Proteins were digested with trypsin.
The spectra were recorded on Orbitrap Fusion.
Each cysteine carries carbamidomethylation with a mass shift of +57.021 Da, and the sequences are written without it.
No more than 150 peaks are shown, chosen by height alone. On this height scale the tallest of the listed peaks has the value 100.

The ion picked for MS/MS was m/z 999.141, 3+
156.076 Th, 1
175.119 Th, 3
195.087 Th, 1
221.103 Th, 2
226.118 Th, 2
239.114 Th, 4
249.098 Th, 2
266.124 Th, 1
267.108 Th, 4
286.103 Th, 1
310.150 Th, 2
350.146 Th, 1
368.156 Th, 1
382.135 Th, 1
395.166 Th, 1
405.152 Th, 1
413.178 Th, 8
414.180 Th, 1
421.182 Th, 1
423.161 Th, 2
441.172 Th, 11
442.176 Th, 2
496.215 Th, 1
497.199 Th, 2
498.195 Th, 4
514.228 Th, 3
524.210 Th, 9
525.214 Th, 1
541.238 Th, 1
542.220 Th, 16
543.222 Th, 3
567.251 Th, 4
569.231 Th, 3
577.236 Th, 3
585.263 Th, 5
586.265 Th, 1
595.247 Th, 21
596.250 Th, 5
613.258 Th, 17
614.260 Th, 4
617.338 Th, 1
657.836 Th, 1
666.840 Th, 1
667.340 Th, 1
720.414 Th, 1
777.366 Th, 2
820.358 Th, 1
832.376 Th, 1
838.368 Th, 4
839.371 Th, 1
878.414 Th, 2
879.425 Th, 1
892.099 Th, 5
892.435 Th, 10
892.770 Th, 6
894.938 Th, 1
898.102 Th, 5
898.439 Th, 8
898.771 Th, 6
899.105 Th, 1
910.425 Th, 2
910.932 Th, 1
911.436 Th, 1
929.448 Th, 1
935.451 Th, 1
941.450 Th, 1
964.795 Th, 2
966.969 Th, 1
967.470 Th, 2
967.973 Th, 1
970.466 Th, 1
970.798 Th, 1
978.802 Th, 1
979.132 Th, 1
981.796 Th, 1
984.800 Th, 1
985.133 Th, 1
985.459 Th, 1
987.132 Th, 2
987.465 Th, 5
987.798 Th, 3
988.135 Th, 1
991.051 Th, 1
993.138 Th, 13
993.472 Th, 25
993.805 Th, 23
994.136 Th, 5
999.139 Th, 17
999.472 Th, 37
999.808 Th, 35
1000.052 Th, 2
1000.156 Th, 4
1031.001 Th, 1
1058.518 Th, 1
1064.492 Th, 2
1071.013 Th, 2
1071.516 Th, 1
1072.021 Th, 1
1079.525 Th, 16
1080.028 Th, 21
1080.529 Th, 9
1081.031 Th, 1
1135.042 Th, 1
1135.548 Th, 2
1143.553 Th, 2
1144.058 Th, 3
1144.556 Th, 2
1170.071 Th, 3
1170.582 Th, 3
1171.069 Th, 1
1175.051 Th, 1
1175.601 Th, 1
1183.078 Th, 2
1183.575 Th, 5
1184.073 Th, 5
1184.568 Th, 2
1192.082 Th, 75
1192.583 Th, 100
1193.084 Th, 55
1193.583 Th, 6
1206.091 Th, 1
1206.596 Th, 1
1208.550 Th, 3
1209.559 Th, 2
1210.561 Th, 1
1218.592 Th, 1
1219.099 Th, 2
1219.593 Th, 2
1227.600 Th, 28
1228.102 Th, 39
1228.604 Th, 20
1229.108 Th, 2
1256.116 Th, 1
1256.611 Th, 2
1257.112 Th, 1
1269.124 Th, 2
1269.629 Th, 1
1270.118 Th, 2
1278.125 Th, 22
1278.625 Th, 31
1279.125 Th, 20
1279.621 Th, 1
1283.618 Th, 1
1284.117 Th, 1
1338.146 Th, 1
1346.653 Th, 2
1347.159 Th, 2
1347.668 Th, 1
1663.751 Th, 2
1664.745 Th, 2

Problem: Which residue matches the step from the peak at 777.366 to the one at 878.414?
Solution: Between the peaks lies a gap of 101.048, matching threonine (T), for which the residue mass is 101.048.

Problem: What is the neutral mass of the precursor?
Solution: In daltons, 2994.401, from (m/z − 1.00728) × 3.

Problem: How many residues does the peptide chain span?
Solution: Peptide length = 28 residues.

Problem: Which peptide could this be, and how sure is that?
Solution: SSEHTAPQPQLRPQTEGSWTCGGTAGVR (99%)

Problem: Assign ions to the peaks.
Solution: 175.119 -> y1, 221.103 -> internal-HT-H2O, 226.118 -> internal-PQ, 239.114 -> internal-HT, 249.098 -> internal-EH-H2O, 267.108 -> internal-EH, 286.103 -> b3-H2O, 310.150 -> internal-HTA, 350.146 -> internal-EHT-H2O, 368.156 -> internal-EHT, 413.178 -> a4, 414.180 -> a4 iso1, 423.161 -> b4-H2O, 441.172 -> b4, 442.176 -> b4 iso1, 514.228 -> a5, 524.210 -> b5-H2O, 525.214 -> b5-H2O iso1, 542.220 -> b5, 543.222 -> b5 iso1, 585.263 -> a6, 586.265 -> a6 iso1, 595.247 -> b6-H2O, 596.250 -> b6-H2O iso1, 613.258 -> b6, 614.260 -> b6 iso1, 617.338 -> y7, 657.836 -> b12-H2O++, 666.840 -> b12++, 667.340 -> b12++ iso1, 720.414 -> internal-PQPQLR, 777.366 -> y8, 820.358 -> b8-H2O, 832.376 -> y16++, 838.368 -> b8, 839.371 -> b8 iso1, 878.414 -> y9, 879.425 -> y9 iso1, 898.102 -> y25+++, 898.439 -> y25+++ iso1, 898.771 -> y25+++ iso2, 899.105 -> y25+++ iso3, 910.425 -> y17++, 910.932 -> y17++ iso1, 911.436 -> y17++ iso2, 966.969 -> y18++, 967.470 -> y18++ iso1, 967.973 -> y18++ iso2, 993.138 -> precursor-H2O+++, 993.472 -> precursor-H2O+++ iso1, 993.805 -> precursor-H2O+++ iso2, 994.136 -> precursor-H2O+++ iso3, 999.139 -> precursor+++, 999.472 -> precursor+++ iso1, 999.808 -> precursor+++ iso2, 1031.001 -> y19++, 1064.492 -> y10, 1071.013 -> y20-NH3++, 1071.516 -> y20-NH3++ iso1, 1072.021 -> y20-NH3++ iso2, 1079.525 -> y20++, 1080.028 -> y20++ iso1, 1080.529 -> y20++ iso2, 1081.031 -> y20++ iso3, 1135.042 -> y21-NH3++, 1135.548 -> y21-NH3++ iso1, 1143.553 -> y21++, 1144.058 -> y21++ iso1, 1144.556 -> y21++ iso2, 1183.078 -> y22-H2O++, 1183.575 -> y22-NH3++, 1184.073 -> y22-NH3++ iso1, 1184.568 -> y22-NH3++ iso2, 1192.082 -> y22++, 1192.583 -> y22++ iso1, 1193.084 -> y22++ iso2, 1193.583 -> y22++ iso3, 1208.550 -> y12, 1209.559 -> y12 iso1, 1210.561 -> y12 iso2, 1218.592 -> y23-H2O++, 1219.099 -> y23-H2O++ iso1, 1219.593 -> y23-H2O++ iso2, 1227.600 -> y23++, 1228.102 -> y23++ iso1, 1228.604 -> y23++ iso2, 1229.108 -> y23++ iso3, 1269.124 -> y24-H2O++, 1269.629 -> y24-H2O++ iso1, 1278.125 -> y24++, 1278.625 -> y24++ iso1, 1279.125 -> y24++ iso2, 1279.621 -> y24++ iso3, 1338.146 -> y25-NH3++, 1346.653 -> y25++, 1347.159 -> y25++ iso1, 1347.668 -> y25++ iso2, 1663.751 -> y16, 1664.745 -> y16 iso1